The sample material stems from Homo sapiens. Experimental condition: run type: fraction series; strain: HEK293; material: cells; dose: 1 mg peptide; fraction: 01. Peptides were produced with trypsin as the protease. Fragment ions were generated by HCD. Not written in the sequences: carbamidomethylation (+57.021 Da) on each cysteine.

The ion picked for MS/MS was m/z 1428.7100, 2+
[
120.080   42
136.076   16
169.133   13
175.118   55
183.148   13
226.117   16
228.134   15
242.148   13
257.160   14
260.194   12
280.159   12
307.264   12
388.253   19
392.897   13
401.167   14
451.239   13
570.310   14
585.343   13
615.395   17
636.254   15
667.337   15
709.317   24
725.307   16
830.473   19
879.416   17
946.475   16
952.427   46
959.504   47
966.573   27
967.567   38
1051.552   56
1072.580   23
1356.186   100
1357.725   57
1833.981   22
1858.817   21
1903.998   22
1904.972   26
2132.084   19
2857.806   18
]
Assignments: 120.080 is imm. F | 228.134 is internal QV | 242.148 is internal QI | 257.160 is y2-18 | 388.253 is y3 | 636.254 is b7-18 | 725.307 is b8 | 830.473 is y7 | 952.427 is b10 | 959.504 is y8 | 1072.580 is y9 | 1356.186 is y25^2 | 1357.725 is y12 | 1903.998 is y17
Sequence: SGPPGEEAQVASQFIADVIENSQIIQK isolated at M+1
Confidence in the match: 0.50
Also possible: SGPPGEEAQVASQ(+0.98)FIADVIENSQIIQK [0.35]
Protein match: Exosome complex component RRP43 (EXOSC8, Q96B26)
Position in protein: 95-121
Taxon: Homo sapiens
Neutral mass: 2855.405 Da (M+1 peak)